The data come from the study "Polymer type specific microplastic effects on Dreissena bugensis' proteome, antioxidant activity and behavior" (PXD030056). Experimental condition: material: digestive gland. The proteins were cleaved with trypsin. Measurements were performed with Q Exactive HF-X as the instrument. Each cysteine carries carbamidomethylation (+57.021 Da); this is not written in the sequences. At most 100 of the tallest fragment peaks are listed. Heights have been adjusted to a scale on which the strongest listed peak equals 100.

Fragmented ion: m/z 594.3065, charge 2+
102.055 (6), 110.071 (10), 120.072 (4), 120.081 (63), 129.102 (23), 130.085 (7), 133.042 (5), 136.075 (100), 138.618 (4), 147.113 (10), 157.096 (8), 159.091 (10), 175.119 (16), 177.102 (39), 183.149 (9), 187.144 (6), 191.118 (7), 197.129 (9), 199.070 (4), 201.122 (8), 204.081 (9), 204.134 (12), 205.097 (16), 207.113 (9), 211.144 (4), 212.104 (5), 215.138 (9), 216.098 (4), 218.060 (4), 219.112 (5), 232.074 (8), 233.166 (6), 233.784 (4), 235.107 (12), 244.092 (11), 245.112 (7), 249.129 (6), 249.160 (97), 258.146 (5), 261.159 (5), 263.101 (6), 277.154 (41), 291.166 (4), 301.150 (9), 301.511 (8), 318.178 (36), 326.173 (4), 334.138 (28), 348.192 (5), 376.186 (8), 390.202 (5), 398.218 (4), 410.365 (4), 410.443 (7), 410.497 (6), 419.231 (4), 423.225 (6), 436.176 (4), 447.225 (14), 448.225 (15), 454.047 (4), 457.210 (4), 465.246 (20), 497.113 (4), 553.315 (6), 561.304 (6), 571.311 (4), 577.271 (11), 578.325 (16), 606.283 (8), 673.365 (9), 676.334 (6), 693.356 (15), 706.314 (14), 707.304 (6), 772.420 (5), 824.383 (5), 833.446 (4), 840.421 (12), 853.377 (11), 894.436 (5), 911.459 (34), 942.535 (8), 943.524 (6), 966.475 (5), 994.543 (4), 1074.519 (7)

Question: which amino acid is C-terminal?
Lysine [K].

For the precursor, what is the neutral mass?
In daltons, 1186.598, from (m/z − 1.00728) × 2.

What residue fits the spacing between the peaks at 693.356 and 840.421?
Gap of 147.065 observed, consistent with residue mass 147.068 for phenylalanine (F).

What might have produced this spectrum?
IYAFDLFNGK (0.99)

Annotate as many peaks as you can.
ion	m/z
y1	147.113
y2	204.134
y3	318.178
y4	465.246
y5	578.325
y6	693.356
y7	840.421
y8	911.459
y9	1074.519
b2	277.154
b3	348.192
y1-18	129.102
y1-17	130.085
y3-17	301.150
y4-17	448.225
y5-17	561.304
y6-17	676.334
y8-17	894.436
y8-18^2+	447.225
b8-18	966.475
a2	249.160
internal-AF-28	191.118
internal-YA-28	207.113
internal-AF	219.112
internal-LF-28	233.166
internal-YA	235.107
internal-LF	261.159
internal-FD	263.101
internal-AFD	334.138
internal-FDL	376.186
F immonium	120.081
Y immonium	136.075

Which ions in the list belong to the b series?
b2 and b3.